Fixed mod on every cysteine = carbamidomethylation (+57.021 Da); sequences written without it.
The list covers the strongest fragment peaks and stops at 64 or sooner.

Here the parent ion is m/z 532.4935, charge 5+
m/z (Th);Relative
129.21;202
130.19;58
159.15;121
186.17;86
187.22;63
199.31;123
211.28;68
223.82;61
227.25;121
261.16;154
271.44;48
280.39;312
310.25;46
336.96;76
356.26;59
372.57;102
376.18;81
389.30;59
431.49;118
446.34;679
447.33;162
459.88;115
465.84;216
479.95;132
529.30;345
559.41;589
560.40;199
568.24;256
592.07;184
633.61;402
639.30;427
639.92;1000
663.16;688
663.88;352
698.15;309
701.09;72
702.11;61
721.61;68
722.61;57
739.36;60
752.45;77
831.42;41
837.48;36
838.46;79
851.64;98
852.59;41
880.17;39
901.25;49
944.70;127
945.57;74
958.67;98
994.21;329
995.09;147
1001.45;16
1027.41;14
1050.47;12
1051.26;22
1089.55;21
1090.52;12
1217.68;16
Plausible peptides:
#1 RPIAQWHSLKPEEEVDALLGKNK (0.99)
Modifications: none; Calculated mass: 2657.4289 Da; Precursor error: +0.8 ppm; Bonds covered: 11 of 22; Protein: Synaptotagmin-2 (Syt2, P46097); Protein positions: 400-422; Taxon: Mus musculus; Observed mass: 2657.431 Da; Residues whose order the peaks leave open: R1-W6, H7-L9, P11-E14, N22-K23
Peaks accounted for: 663.16 = b17 3+ | 446.34 = y4 | 559.41 = y5 | 663.88 = y12-H2O 2+ | 529.30 = precursor-H2O 5+ | 994.21 = b17 2+ | 280.39 = y5 2+ | 568.24 = b14 3+ | 129.21 = a1 or y1-H2O | 560.40 = y5 13C | 447.33 = y4 13C | 261.16 = y2 | 159.15 = W immonium | 372.57 = y7 2+ | 958.67 = b16 2+ | 851.64 = b14 2+ | 752.45 = b6 | 336.96 = y6 2+ | 721.61 = y13 2+ | 223.82 = y4 2+ | 389.30 = y3 | 901.25 = b15 2+ | 1089.55 = b9 | 1217.68 = b10 | 1090.52 = b9 13C

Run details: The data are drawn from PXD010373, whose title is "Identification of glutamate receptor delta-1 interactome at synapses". Species sampled: Mus musculus. Experimental condition: strain: Swiss; material: brain synaptic membrane fraction; time: postnatal day 15; extract: immunoprecipitation, on-bead tryptic digest. Digestion of the proteins employed trypsin. MS/MS on Orbitrap Fusion Lumos, fragmentation by HCD. Fragment masses are of low resolution, good to about 0.5 m/z.